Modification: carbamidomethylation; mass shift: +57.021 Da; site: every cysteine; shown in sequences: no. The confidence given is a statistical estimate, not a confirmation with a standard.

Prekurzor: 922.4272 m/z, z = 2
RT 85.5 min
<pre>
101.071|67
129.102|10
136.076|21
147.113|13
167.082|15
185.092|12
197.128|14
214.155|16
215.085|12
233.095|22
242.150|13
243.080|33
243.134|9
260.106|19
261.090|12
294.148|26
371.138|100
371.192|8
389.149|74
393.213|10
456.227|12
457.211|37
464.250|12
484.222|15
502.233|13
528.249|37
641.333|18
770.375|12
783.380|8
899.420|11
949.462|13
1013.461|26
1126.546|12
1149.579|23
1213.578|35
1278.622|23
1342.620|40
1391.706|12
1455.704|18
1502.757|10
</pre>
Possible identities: {"EMQIESLNEELAYM(ox)K": "99%"}
Elemental formula: C78H126N18O29S2
Theoretical neutral mass: 1842.8380 Da
Mass error: +1.0 ppm
Explained intensity: 92%
Stretches of unproven order: E1-M2
Annotation: b3-18 = 371.138; b3 = 389.149; imm. Q = 101.071; y11 = 1342.620; y3 = 457.211; y4 = 528.249; y10 = 1213.578; b2-18 = 243.080; y2 = 294.148; y8 = 1013.461; y11-64 = 1278.622; y10-64 = 1149.579; a2 = 233.095; imm. Y = 136.076; int(MQ) = 260.106; y5 = 641.333; y12 = 1455.704; int(QI-28) = 214.155; b4-18 = 484.222; y8-64 = 949.462; int(QI) = 242.150; b4 = 502.233; y1 = 147.113; b2 = 261.090; y4-64 = 464.250; y6 = 770.375; y9 = 1126.546; y12-64 = 1391.706; y7 = 899.420; y3-64 = 393.213; y1-18 = 129.102; int(IE) = 243.134; y13-18(2+) = 783.380; int(QIE) = 371.192

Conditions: Sample organism: Homo sapiens. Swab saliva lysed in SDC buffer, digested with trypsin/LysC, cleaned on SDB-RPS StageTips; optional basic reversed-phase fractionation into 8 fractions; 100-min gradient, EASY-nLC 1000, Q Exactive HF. Precursor fragmentation: HCD.